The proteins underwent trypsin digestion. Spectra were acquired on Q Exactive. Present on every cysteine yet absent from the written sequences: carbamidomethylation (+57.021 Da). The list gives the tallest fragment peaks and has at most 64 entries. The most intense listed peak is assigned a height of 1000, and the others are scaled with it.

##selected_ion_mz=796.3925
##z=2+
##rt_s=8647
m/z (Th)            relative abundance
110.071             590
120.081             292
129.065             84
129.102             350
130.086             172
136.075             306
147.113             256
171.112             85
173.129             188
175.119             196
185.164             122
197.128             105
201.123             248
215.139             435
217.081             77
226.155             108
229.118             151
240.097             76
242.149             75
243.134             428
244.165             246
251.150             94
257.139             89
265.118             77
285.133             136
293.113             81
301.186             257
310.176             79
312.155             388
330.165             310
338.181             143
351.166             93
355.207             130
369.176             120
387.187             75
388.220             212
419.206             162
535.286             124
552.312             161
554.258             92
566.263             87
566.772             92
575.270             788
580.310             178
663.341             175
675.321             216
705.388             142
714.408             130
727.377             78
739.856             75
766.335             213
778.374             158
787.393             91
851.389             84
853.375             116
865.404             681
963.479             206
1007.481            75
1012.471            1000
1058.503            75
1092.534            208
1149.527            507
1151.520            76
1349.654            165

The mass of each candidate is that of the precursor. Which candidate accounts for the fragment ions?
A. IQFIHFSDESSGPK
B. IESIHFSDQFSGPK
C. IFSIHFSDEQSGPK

Candidate B. Matching b and y ions: 6 for A, 18 for B and 6 for C.

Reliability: almost certain
Fragment matches: 147.113 = y1; 244.165 = y2; 301.186 = y3; 388.220 = y4; 535.286 = y5; 663.341 = y6; 778.374 = y7; 865.404 = y8; 1012.471 = y9; 1149.527 = y10; 575.270 = y10++; 1349.654 = y12; 675.321 = y12++; 739.856 = y13++; 243.134 = b2; 330.165 = b3; 580.310 = b5; 727.377 = b6; 129.102 = y1-H2O; 130.086 = y1-NH3; 226.155 = y2-H2O; 566.263 = y10-H2O++; 312.155 = b3-H2O; 215.139 = a2; 552.312 = a5; 787.393 = prec-H2O++; 173.129 = int(SI-CO); 201.123 = int(SI); 217.081 = int(ES); 251.150 = int(IH); 257.139 = int(HF-CO); 285.133 = int(HF); 338.181 = int(SIH); 110.071 = immonium H; 120.081 = immonium F